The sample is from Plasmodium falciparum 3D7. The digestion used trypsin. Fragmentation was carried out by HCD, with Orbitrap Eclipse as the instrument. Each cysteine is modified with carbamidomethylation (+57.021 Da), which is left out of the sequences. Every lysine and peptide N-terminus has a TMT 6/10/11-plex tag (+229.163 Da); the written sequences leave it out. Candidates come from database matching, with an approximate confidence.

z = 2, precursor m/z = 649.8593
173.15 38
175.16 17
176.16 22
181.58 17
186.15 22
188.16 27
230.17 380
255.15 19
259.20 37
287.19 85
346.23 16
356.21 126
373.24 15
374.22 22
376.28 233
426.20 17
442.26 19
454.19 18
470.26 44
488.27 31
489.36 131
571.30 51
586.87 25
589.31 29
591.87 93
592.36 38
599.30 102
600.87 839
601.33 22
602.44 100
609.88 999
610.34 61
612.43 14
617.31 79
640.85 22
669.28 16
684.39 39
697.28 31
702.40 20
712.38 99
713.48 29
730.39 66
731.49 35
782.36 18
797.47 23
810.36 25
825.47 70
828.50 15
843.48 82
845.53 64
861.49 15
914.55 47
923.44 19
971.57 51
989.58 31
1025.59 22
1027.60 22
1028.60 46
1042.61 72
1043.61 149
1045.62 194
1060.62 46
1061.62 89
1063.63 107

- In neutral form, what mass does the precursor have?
  1297.704 Da, obtained as 2 × (m/z − 1.00728).

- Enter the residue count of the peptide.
  7 residues in total.

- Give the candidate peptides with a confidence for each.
  GS[+79.9663]NELLK
Conf.: 99%

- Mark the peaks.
  tag ion = 230.17, a(1) = 259.20, b(1) = 287.19, b(2)-H3PO4 = 356.21, y(1) = 376.28, a(2) = 426.20, b(2) = 454.19, b(3)-H3PO4 = 470.26, y(2) = 489.36, b(4)-H3PO4 = 599.30, precursor-H3PO4++ = 600.87, y(3) = 602.44, precursor-H2O++ = 640.85, a(4) = 669.28, b(4) = 697.28, b(5)-H3PO4 = 712.38, y(4)-H2O = 713.48, y(4) = 731.49, a(5) = 782.36, b(5) = 810.36, b(6)-H3PO4 = 825.47, y(5)-NH3 = 828.50, y(5) = 845.53, y(6)-H3PO4 = 914.55, b(6) = 923.44

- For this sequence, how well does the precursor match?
  Referenced to the computed m/z of 649.8597, the error is -0.6 ppm.

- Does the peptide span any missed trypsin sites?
  Zero.

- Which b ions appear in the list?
  b1, b2, b4, b5 and b6.